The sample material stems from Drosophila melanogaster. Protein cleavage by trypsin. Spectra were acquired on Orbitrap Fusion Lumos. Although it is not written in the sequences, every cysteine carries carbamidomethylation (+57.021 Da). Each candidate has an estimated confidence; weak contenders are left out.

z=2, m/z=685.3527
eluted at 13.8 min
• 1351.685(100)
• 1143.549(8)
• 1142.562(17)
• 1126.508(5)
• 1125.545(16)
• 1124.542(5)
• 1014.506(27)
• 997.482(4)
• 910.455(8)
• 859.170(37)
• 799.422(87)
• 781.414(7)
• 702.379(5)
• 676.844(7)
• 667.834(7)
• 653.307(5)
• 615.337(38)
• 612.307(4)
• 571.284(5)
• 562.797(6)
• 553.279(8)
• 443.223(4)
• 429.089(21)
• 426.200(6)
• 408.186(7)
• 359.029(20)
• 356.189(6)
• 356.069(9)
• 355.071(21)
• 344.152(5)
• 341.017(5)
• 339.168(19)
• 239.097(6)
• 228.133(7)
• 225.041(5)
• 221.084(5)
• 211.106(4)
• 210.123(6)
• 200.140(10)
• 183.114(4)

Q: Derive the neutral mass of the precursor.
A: Neutral mass: 1368.691 Da; formula: (m/z − 1.00728) × 2.

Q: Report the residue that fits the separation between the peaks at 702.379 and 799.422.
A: The gap comes to 97.043. The residue that fits is proline (P), residue mass 97.053.

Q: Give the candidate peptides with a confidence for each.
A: {"QVQSQPSPPHHK": "99%"}

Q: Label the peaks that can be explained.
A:
a2 200.14
b2-H2O 210.12
b2-NH3 211.11
b2 228.13
b3-NH3 339.17
b3 356.19
b4-NH3 426.20
b4 443.22
b5-H2O 553.28
b5 571.28
b11 2+ 612.31
y5 615.34
p-NH3 2+ 676.84
y6 702.38
y7-H2O 781.41
y7 799.42
y8-NH3 910.46
y9-NH3 997.48
y9 1014.51
y10-H2O 1124.54
y10-NH3 1125.55
y10 1142.56

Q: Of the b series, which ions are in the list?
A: b2, b3, b4, b5 and b11.

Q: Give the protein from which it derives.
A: LP18708p (nocte, Q9W2U7), residues 2090 to 2101.